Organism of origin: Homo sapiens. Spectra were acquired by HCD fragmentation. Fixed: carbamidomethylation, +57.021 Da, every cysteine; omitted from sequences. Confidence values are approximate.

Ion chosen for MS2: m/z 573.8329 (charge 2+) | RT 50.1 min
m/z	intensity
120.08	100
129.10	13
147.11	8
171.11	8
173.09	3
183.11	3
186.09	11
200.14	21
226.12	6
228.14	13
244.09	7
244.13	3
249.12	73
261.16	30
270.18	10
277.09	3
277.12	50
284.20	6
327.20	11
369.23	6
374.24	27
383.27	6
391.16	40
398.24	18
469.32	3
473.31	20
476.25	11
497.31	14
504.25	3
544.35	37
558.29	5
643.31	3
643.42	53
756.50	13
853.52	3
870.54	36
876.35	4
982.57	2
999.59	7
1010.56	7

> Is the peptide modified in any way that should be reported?
No, there is none to report.

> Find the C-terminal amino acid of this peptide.
Lysine, K.

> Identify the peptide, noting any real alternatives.
FENIVAVLNK
Certainty: firm, 99%

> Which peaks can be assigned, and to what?
147.11 (y1), 261.16 (y2), 374.24 (y3), 473.31 (y4), 544.35 (y5), 643.42 (y6), 756.50 (y7), 870.54 (y8), 999.59 (y9), 277.12 (b2), 391.16 (b3), 504.25 (b4), 129.10 (y1-H2O), 244.13 (y2-NH3), 853.52 (y8-NH3), 249.12 (a2), 476.25 (a4), 171.11 (VA internal), 200.14 (NI-CO internal), 228.14 (NI internal), 244.09 (EN internal), 270.18 (VAV internal), 284.20 (IVA internal), 327.20 (NIV internal), 383.27 (IVAV internal), 398.24 (NIVA internal), 120.08 (immonium F)

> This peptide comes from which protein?
TNF receptor-associated factor 1 (TRAF1, Q13077), residues 197 to 206.

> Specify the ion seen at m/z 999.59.
Assignment for m/z 999.59: y9, i.e. the last 9 residues (ENIVAVLNK), charge 1+.

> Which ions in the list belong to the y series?
y1, y2, y3, y4, y5, y6, y7, y8 and y9.

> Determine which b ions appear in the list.
b2, b3 and b4.